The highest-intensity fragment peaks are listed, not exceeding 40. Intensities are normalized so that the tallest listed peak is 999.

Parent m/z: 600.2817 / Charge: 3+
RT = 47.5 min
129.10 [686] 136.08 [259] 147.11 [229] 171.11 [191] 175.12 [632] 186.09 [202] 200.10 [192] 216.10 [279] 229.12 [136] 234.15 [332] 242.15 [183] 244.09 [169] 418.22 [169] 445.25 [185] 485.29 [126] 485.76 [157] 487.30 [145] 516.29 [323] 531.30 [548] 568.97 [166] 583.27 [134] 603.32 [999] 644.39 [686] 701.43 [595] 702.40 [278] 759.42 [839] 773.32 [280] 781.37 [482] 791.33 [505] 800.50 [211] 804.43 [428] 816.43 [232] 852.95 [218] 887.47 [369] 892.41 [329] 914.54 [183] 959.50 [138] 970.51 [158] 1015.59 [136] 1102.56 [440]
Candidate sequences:
1. M[+15.9949]DRDLGSVQGFEDVSK	0.90
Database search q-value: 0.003 | Protein: Zinc finger CCCH domain-containing protein 13 (Zc3h13, E9Q784) | Species: Mus musculus | Measured neutral mass: 1797.823 Da | Stretches of unproven order: M1-S7, V8-Q9, G10-V14
Ion assignments: 147.11 [y1], 234.15 [y2], 781.37 [y7], 791.33 [b7], 129.10 [y1-H2O], 892.41 [y8-NH3], 773.32 [b7-H2O]

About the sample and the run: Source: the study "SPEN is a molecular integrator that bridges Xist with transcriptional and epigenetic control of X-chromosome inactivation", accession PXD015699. Species: Mus musculus. Sample conditions: material: nuclear extract; extract: GFP-trap immunoprecipitate. Enzyme used for proteolysis: trypsin. Instrument: Q Exactive HF-X (fragmentation by HCD).